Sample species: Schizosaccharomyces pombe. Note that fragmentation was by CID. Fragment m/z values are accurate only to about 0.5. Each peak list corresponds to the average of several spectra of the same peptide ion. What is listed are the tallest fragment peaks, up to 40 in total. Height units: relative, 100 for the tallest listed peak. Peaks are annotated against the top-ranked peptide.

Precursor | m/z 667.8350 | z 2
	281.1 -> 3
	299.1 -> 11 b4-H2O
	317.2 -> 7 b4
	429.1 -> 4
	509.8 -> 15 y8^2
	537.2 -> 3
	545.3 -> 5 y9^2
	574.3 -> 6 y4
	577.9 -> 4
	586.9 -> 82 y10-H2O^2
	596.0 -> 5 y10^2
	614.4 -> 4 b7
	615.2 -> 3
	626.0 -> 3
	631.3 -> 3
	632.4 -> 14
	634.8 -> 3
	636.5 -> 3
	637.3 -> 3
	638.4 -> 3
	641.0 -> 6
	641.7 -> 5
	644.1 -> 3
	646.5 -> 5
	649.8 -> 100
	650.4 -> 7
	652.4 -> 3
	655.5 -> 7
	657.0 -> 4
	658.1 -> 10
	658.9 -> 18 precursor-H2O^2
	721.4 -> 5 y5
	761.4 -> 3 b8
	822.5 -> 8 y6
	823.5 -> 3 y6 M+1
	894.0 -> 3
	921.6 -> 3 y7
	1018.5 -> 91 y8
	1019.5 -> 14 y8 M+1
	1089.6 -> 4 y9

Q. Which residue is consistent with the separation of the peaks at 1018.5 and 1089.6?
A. The gap is 71.1, which matches alanine (A), residue mass 71.0.

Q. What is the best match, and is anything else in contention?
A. GSTAPVTFYYTK
How sure: 99%

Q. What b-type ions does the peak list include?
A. b4, b7 and b8.

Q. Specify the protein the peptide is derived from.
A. Pescadillo homolog (ppp1, O60164), residues 56 to 67.

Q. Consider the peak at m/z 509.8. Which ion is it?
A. What appears at m/z 509.8 is y8^2, namely the last 8 residues (PVTFYYTK), charge 2+.

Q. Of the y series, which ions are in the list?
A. y4, y5, y6, y7, y8, y9 and y10.